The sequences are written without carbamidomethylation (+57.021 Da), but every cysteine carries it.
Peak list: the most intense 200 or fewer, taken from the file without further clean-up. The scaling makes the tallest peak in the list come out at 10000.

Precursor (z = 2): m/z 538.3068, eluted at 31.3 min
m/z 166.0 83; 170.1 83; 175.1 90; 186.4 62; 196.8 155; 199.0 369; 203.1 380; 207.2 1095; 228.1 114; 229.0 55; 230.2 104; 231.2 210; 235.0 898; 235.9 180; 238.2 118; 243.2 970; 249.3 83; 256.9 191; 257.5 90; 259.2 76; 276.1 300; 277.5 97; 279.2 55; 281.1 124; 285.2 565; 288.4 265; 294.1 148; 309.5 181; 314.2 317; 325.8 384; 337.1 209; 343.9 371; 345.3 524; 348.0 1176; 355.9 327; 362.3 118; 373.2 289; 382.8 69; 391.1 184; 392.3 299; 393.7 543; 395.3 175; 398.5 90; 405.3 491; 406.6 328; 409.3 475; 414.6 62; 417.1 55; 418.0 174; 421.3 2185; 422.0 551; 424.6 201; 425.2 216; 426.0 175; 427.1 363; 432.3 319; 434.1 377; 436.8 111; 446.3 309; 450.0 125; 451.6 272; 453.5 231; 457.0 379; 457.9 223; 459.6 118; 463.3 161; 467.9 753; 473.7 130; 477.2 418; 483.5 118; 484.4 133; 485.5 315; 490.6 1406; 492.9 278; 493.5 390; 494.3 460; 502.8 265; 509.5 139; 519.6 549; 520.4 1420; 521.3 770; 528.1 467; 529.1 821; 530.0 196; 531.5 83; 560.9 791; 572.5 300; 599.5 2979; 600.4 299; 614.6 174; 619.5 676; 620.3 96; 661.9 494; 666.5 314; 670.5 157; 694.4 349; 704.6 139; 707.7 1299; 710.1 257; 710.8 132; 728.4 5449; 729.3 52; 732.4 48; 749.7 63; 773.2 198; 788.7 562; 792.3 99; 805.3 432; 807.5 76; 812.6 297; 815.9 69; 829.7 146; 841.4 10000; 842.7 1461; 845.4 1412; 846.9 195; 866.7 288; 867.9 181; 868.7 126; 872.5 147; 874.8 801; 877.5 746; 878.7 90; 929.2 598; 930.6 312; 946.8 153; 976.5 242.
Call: AYIEPELLK (confident)
Elemental formula: C51H82N10O15; Calculated mass: 1074.5961 Da; Precursor mass error: +2.7 ppm; Share of listed intensity explained: 41%; Bond coverage: 4 of 8
Marked peaks: {"373.2": "y3 +LLK", "599.5": "y5 +PE", "728.4": "y6 +E", "841.4": "y7 +I", "421.3": "y7^2", "235.0": "b2 +AY", "348.0": "b3 +I", "477.2": "b4 +E", "207.2": "a2", "529.1": "precursor-18^2", "600.4": "y5 13C", "729.3": "y6 13C"}

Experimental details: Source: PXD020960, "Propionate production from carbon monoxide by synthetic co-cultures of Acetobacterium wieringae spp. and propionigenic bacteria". Species listed for the study: Acetobacterium wieringae and Anaerotignum neopropionicum DSM 3847. Sample conditions: strain: Acetobacterium wieringae strain JM + Anaerotignum neopropionicum DSM 3847; material: cell pellet; treatment: carbon monoxide with 20 mM acetate; medium: basal medium with 1 mM formate, 0.1 g/L yeast extract, 20 mM acetate, CO/N2/CO2 (50:30:20) headspace; time: day 15; extract: SDS lysate, in-gel trypsin digest; fraction: gel slice 1. Digestion enzyme: trypsin. Run on LTQ Orbitrap, fragmented with CID. Fragment masses are of low resolution, good to about 0.5 m/z.